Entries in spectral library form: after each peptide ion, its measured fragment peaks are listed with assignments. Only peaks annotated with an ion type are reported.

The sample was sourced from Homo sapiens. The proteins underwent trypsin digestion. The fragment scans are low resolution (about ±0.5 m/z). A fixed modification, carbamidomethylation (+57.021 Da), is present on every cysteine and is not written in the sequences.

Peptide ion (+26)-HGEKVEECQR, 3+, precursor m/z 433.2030
136.1	200	a1
164.1	155	b1
175.1	251	y1
289.5	431	b5 2+
344.7	376	b6-H2O 2+
353.6	461	b6 2+
478.2	600	b4
568.0	999	y9 2+
592.2	959	y4
593.3	373	y4 iso1
721.3	832	y5
722.3	183	y5 iso1
Confidence in the match: fairly high, 85%